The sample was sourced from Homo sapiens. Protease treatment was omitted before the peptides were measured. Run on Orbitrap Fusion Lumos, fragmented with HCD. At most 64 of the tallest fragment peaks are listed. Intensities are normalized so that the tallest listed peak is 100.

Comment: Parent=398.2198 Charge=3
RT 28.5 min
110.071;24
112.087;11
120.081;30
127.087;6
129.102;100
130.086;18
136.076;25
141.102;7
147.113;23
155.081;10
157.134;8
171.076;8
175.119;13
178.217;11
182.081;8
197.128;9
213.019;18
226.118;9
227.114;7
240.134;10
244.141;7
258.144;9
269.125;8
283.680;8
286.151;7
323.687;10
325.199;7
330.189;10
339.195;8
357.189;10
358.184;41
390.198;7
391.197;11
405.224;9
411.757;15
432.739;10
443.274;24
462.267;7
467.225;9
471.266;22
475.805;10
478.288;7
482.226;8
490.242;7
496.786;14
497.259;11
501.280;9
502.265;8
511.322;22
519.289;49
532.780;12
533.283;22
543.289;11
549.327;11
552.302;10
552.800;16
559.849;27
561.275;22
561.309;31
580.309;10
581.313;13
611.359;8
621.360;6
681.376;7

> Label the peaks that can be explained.
imm R-NH3 = 112.087 | imm F = 120.081 | y1-H2O = 129.102 | y1-NH3 = 130.086 | y1 = 147.113 | y2-H2O = 258.144 | b3 = 357.189 | int(ERFG) = 490.242 | y8++ = 496.786 | y4-H2O = 501.280 | y4-NH3 = 502.265 | y4 = 519.289 | a5 = 533.283 | y9-H2O++ = 552.302 | y9-NH3++ = 552.800 | b5 = 561.275 | y9++ = 561.309

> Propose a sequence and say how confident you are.
AERFGISREK, probability 0.99

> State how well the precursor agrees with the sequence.
The theoretical value, m/z 398.2193, yields a relative error of +1.3 ppm.